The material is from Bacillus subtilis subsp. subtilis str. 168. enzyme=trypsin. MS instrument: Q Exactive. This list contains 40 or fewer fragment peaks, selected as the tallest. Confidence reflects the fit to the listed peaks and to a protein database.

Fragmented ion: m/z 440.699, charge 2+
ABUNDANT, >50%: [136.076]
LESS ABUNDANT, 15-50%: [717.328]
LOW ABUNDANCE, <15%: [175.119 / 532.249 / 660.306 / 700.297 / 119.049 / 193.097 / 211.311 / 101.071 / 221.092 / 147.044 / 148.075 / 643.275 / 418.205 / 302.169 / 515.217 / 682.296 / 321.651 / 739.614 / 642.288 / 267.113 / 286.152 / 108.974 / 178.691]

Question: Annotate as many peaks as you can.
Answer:
101.071	Imm-Q
136.076	Imm-Y
175.119	y1
193.097	a2
221.092	b2
286.152	y2-H2O
321.651	y5-H2O²⁺
418.205	y3
515.217	y4-NH3
532.249	y4
643.275	y5-NH3
660.306	y5
700.297	y6-NH3
717.328	y6

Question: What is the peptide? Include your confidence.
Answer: YGQNNER
Confidence: secure
Not ruled out: none in contention

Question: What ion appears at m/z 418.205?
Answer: m/z 418.205 corresponds to y3, i.e. the last 3 residues (NER), charge 1+.